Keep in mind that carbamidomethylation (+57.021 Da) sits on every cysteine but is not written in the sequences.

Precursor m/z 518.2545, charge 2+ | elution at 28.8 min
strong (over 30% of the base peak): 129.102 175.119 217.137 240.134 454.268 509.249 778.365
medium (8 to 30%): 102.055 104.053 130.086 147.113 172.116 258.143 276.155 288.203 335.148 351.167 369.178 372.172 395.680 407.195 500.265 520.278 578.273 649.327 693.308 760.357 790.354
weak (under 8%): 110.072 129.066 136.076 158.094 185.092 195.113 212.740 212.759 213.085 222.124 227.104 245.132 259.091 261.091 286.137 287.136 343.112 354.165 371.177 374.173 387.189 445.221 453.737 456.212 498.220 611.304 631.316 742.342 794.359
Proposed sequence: EKEELMEK, probability 0.90
Mods: none
Formula: C43H74N10O17S
Calculated mass: 1034.4954 Da
Share of listed intensity explained: 64%
Bond coverage: 7 of 7
Observed mass: 1034.494 Da
Peak annotations: 147.113 y1; 276.155 y2; 407.195 y3; 520.278 y4; 649.327 y5; 778.365 y6; 453.737 y7++; 258.143 b2; 387.189 b3; 760.357 b6; 129.102 y1-H2O; 130.086 y1-NH3; 631.316 y5-H2O; 445.221 y7-NH3++; 240.134 b2-H2O; 369.178 b3-H2O; 498.220 b4-H2O; 611.304 b5-H2O; 742.342 b6-H2O; 372.172 b6-NH3++; 102.055 a1; 509.249 p-H2O++; 217.137 int LM-CO; 245.132 int LM; 259.091 int EE; 261.091 int ME; 374.173 int ELM; 104.053 immonium M

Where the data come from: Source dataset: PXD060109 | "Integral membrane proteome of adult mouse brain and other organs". Source species: Mus musculus. Sample conditions: genotype: wild type; material: spleen; extract: integral membrane fraction (carbonate-extracted); time: adult. Digestion protease: trypsin.